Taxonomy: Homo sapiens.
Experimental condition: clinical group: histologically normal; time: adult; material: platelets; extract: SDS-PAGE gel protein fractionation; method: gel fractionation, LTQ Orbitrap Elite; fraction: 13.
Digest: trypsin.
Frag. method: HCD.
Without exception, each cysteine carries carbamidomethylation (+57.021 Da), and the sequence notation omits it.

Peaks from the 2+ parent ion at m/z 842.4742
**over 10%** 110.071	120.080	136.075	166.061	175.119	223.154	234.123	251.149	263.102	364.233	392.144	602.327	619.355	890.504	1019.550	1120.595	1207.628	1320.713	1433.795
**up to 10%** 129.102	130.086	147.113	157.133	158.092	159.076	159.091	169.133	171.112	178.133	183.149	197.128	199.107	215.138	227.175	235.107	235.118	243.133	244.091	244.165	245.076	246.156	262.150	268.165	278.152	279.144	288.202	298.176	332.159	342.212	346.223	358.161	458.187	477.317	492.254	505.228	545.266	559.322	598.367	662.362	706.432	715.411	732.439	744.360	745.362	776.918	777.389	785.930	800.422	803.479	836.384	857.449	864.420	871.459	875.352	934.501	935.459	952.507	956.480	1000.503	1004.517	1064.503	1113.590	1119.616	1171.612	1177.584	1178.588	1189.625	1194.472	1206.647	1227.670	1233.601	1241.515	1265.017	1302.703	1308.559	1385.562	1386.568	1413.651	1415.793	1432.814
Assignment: IHLISTQ[+0.9840]SAIPYALR - 99%
Modifications: deamidation on Q7 | Bond coverage: 12 of 14 | From protein: Fibrinogen gamma chain (FGG, P02679) | Species: Homo sapiens | Precursor neutral mass: 1682.934 Da | Order not fixed by the main ion series: P11-A13
Peak annotations: 175.12 = y1 | 288.20 = y2 | 619.36 = y5 | 732.44 = y6 | 803.48 = y7 | 890.50 = y8 | 1019.55 = y9 | 1120.60 = y10 | 1207.63 = y11 | 1320.71 = y12 | 1433.80 = y13 | 785.93 = y14(2+) | 251.15 = b2 | 364.23 = b3 | 477.32 = b4 | 952.51 = b9 | 158.09 = y1-17 | 342.21 = y3-17 | 602.33 = y5-17 | 715.41 = y6-17 | 1189.63 = y11-18 | 1302.70 = y12-18 | 1415.79 = y13-18 | 776.92 = y14-18(2+) | 346.22 = b3-18 | 934.50 = b9-18 | 223.15 = a2 | 159.08 = int SA | 227.18 = int LI | 235.11 = int YA | 332.16 = int PYA | 110.07 = H immonium | 136.08 = Y immonium